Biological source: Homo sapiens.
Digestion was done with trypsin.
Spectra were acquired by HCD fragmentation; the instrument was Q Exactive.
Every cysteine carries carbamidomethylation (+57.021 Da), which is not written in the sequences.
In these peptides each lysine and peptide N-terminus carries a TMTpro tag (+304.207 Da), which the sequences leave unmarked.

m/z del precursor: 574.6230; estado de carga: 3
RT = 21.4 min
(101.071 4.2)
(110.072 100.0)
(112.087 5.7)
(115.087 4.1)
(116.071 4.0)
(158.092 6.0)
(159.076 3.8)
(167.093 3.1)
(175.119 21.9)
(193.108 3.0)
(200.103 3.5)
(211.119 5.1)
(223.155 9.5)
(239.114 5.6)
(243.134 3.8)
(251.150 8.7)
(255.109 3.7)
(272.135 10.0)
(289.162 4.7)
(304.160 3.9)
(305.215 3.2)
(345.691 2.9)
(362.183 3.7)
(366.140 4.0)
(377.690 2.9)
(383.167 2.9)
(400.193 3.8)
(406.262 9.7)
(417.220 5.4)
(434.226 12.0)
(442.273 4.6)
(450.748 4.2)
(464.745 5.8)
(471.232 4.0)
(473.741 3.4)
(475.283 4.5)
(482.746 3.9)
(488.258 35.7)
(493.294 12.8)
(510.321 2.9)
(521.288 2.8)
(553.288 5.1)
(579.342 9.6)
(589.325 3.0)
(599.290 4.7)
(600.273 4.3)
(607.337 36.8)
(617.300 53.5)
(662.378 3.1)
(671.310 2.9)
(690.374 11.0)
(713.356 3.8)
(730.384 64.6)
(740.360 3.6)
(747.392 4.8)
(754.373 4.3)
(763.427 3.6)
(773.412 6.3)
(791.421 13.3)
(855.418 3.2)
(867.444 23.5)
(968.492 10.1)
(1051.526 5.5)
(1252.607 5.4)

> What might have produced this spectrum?
TSNM[+15.9949]THLEAQNR (0.99)

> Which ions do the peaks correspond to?
175.119 -> y1; 289.162 -> y2; 417.220 -> y3; 488.258 -> y4; 617.300 -> y5; 730.384 -> y6; 867.444 -> y7; 434.226 -> y7 2+; 968.492 -> y8; 406.262 -> b1; 493.294 -> b2; 607.337 -> b3; 754.373 -> b4; 855.418 -> b5; 553.288 -> b7 2+; 158.092 -> y1-NH3; 272.135 -> y2-NH3; 400.193 -> y3-NH3; 471.232 -> y4-NH3; 599.290 -> y5-H2O; 600.273 -> y5-NH3; 713.356 -> y6-NH3; 1051.526 -> y9-CH4SO; 1252.607 -> y11-CH4SO; 475.283 -> b2-H2O; 589.325 -> b3-H2O; 690.374 -> b4-CH4SO; 791.421 -> b5-CH4SO; 579.342 -> a3; 200.103 -> internal AQ; 211.119 -> internal TH-CO; 223.155 -> internal HL-CO; 239.114 -> internal TH; 243.134 -> internal LE; 251.150 -> internal HL; 101.071 -> Imm-Q; 110.072 -> Imm-H; 112.087 -> Imm-R-NH3; 305.215 -> cleaved tag

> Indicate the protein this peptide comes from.
PDZ and LIM domain protein 1 (PDLIM1, O00151), residues 58 to 69.

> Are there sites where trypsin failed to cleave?
Zero missed sites.

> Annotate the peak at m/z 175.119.
The ion observed at m/z 175.119 is y1. It represents the last residue (R), charge 1+.

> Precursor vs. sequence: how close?
Theoretical m/z 574.6235; mass error -0.9 ppm.